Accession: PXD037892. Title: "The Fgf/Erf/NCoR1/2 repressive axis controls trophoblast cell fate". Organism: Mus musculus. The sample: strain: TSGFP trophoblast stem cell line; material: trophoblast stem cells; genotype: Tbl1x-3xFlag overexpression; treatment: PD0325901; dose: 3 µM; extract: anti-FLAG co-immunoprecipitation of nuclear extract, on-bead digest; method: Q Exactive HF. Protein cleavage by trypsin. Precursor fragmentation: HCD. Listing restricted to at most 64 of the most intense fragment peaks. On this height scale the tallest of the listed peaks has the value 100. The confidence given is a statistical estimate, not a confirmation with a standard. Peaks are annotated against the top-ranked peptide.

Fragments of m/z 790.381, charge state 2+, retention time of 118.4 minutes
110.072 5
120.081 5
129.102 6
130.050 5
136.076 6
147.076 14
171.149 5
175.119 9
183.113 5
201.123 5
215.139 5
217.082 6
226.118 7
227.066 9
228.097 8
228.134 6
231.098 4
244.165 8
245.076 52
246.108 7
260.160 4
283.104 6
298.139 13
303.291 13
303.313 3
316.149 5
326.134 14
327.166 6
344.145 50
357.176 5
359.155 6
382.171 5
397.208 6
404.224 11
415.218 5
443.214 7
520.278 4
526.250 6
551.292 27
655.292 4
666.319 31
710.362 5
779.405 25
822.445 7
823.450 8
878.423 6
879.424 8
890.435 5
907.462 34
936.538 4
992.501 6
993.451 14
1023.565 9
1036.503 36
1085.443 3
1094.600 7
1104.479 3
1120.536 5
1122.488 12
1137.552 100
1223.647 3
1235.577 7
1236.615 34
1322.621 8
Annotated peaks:
ion	m/z
y1 +R	175.119
y4 +SAA	404.224
y5 +F	551.292
y6 +D	666.319
y7 +I	779.405
y8 +Q	907.462
y9 +E	1036.503
y10 +T	1137.552
y11 +V	1236.615
b2 +ED	245.076
b3 +V	344.145
b4 +V	443.214
y8-NH3	890.435
b2-H2O	227.066
b3-H2O	326.134
b5-H2O	526.250
b6-H2O	655.292
a2	217.082
a3	316.149
a4	415.218
int VT-H2O	183.113
int VT	201.123
int TE	231.098
int QID	357.176
int TEQ	359.155
immonium F	120.081
Call: EDVVTEQIDFSAAR
Estimated confidence: 0.99
Other contenders: nothing close
Mods: none; Molecular formula: C67H106N18O26; Theoretical neutral mass: 1578.7526 Da; Share of listed intensity explained: 66%; Bonds covered: 10 of 13; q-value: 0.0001; From protein: PALM2-AKAP2 fusion protein (Pakap, O54931); Neutral mass: 1578.747 Da